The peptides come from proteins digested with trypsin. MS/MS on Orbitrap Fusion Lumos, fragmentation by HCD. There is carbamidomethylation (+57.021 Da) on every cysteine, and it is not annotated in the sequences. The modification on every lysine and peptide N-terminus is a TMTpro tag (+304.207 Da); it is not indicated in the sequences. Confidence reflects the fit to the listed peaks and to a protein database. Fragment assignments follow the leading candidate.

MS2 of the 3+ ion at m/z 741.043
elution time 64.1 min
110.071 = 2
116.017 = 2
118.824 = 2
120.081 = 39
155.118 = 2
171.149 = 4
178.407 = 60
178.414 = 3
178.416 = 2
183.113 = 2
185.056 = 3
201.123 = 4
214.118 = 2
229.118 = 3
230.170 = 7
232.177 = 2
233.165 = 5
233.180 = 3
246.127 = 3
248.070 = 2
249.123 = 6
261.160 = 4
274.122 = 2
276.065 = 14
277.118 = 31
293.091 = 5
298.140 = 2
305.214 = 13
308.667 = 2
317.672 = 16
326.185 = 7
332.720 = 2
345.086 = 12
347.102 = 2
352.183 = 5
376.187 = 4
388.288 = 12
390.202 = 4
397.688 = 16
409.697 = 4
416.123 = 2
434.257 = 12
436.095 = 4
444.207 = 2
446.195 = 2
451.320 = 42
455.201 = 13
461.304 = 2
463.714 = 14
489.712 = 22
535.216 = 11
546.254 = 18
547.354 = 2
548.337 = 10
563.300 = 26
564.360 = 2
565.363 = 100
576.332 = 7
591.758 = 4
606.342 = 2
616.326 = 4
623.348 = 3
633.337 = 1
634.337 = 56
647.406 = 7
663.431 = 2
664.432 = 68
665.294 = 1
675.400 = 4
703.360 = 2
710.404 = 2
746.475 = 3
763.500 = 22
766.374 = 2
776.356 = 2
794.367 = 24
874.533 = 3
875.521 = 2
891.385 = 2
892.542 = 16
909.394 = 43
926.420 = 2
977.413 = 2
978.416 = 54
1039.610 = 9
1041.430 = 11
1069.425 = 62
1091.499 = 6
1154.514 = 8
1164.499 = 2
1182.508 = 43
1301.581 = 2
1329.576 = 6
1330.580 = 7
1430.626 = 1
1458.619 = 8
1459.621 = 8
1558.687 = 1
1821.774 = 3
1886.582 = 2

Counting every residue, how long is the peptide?
It contains 13 residues.

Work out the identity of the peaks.
451.320: y1; 565.363: y2; 664.432: y3; 332.720: y3(2+); 763.500: y4; 892.542: y5; 1039.610: y6; 434.257: b1; 563.300: b2; 634.337: b3; 794.367: b4; 909.394: b5; 1069.425: b6; 1182.508: b7; 1329.576: b8; 1458.619: b9; 547.354: y2-H2O; 548.337: y2-NH3; 647.406: y3-NH3; 746.475: y4-NH3; 874.533: y5-H2O; 875.521: y5-NH3; 616.326: b3-H2O; 776.356: b4-H2O; 891.385: b5-H2O; 1164.499: b7-H2O; 606.342: a3; 766.374: a4; 1041.430: a6; 1154.514: a7; 1301.581: a8; 1430.626: a9; 201.123: EV-CO internal; 214.118: VN internal; 229.118: EV internal; 233.165: LF-CO internal; 246.127: CL-CO internal; 248.070: CD-CO internal; 249.123: FE-CO internal; 261.160: LF internal; 274.122: CL internal; 276.065: CD internal; 277.118: FE internal; 347.102: ACD internal; 376.187: FEV internal; 390.202: LFE internal; 436.095: CDC internal; 120.081: immonium F; 305.214: tag ion; 1330.580: b8 M+1; 1459.621: b9 M+1

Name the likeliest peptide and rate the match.
EEACDCLFEVVNK - 99%

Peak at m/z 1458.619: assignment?
Assignment for m/z 1458.619: b9, i.e. the first 9 residues (EEACDCLFE), charge 1+.

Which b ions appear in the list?
b1, b2, b3, b4, b5, b6, b7, b8 and b9.

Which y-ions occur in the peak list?
y1, y2, y3, y4, y5 and y6.